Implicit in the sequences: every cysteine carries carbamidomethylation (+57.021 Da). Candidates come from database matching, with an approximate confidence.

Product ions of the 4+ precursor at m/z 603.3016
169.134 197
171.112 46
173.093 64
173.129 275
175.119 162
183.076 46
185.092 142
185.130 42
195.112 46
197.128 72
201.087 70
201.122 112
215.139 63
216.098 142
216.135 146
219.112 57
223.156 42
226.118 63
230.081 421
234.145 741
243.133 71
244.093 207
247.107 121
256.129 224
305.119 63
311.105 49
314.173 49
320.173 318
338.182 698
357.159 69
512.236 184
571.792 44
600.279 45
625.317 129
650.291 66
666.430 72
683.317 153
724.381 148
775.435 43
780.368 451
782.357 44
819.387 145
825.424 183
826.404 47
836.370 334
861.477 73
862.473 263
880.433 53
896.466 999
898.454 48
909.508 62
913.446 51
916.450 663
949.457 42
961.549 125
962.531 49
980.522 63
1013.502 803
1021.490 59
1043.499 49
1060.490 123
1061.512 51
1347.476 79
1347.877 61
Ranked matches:
1. SLHPVCDKIEAFPPGHIYDSK (confidence 90%)
Elemental formula: C109H164N28O32S; Calculated mass: 2409.1787 Da; Matched intensity: 50%; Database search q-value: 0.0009; Protein: asparagine synthase (glutamine-hydrolyzing) (BJF96_g2587, A0A2J8E0F2); Residues: 165-185; Taxon: Verticillium dahliae; Residues whose order the peaks leave open: S1-L2, P4-F12, G15-H16, Y18-D19, S20-K21
Peak assignments: y(9)+ 1013.502, y(2)+ 234.145, b(3)+ 338.182, y(8)+ 916.450, b(3)-H2O+ 320.173, a(2)+ 173.129, internal-PV-CO 169.134, y(4)+ 512.236, internal-PGHIYD 683.317, y(2)-H2O+ 216.135, y(7)+ 819.387, y(5)+ 625.317, b(2)+ 201.122, internal-PV 197.128, internal-IE 243.133, internal-EA 201.087, internal-PVC 357.159, internal-EA-CO 173.093, internal-IE-CO 215.139, internal-AF 219.112, y(8)-H2O+ 898.454, internal-EA-H2O 183.076, internal-PP 195.112, internal-PVCDK 600.279, y(10)-H2O++ 571.792

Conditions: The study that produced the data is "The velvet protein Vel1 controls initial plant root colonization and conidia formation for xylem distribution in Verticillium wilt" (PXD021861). Source organism: Verticillium dahliae JR2. Experimental condition: strain: JR2; material: mycelium; medium: potato dextrose medium; time: 72 h growth; extract: GFP-Trap affinity pull-down. Proteins were proteolysed with trypsin. Instrument: Q Exactive HF. Multiply charged fragments may be listed at their singly charged m/z, since the data were charge-deconvoluted.